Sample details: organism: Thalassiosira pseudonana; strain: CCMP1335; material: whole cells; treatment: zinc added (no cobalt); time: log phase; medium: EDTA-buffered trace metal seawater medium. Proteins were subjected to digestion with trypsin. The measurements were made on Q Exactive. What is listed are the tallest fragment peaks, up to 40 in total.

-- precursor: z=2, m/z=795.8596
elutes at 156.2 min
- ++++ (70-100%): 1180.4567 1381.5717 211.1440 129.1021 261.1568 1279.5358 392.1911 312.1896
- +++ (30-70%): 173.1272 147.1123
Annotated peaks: y1 +K 147.1123; y2 +N 261.1568; y3 +M 392.1911; y9 1180.4567; y10 +V 1279.5358; b2 +LP 211.1440; b3 +T 312.1896; y1-H2O 129.1021
Putative peptide: LPTVDEYMSYMNK 0.99
Formula: C70H107N15O23S2
Calculated monoisotopic mass: 1589.7106 Da
Bonds covered: 6 of 12
From protein: Aconitate hydratase B (acnB, B8C3V9)
Position in protein: 819-831
Neutral mass: 1589.705 Da
Order not fixed by the main ion series: L1-P2, D5-Y10